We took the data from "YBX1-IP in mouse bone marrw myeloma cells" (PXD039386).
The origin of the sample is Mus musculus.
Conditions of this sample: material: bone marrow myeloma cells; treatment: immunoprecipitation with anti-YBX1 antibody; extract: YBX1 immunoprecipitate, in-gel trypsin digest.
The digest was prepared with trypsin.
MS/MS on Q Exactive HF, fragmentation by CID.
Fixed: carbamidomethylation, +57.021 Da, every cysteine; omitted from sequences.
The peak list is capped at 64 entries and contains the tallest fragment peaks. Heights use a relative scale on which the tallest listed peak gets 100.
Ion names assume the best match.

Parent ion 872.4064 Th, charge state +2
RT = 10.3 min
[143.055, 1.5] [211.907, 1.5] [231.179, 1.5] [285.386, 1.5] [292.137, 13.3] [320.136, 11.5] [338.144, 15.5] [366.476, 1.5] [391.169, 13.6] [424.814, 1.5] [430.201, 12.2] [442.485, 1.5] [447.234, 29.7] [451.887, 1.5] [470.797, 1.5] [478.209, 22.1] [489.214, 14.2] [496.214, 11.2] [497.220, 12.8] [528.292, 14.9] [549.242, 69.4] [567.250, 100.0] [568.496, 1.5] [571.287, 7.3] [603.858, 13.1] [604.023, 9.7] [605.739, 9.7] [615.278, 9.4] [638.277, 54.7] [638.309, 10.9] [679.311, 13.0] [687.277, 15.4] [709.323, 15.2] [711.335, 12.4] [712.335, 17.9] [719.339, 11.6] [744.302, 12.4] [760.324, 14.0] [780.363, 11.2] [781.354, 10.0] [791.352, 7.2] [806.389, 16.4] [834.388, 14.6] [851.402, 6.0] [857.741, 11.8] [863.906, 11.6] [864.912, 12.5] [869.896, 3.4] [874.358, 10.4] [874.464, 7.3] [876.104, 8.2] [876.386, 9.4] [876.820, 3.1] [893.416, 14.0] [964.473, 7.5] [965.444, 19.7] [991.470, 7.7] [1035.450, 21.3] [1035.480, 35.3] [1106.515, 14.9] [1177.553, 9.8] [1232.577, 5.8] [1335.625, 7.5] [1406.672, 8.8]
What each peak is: b3-H2O = 320.136; b3 = 338.144; b4-H2O = 391.169; y4-NH3 = 430.201; y4 = 447.234; b5-H2O = 478.209; b5 = 496.214; b6-H2O = 549.242; b6 = 567.250; b7 = 638.277; b8 = 709.323; y7 = 719.339; b9 = 780.363; y8 = 806.389; b10 = 851.402; p-NH3++ = 863.906; y9-NH3 = 876.386; y9 = 893.416; y11 = 1035.480; y12 = 1106.515; y13 = 1177.553; y15 = 1335.625; y16 = 1406.672
Best match: (+42.01)-AHSASAAAAASSNSAQSGR, 99%
Theoretical neutral mass: 1742.7932 Da
Error: +2.9 ppm
Matched intensity: 58%
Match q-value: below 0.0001
Observed mass: 1742.798 Da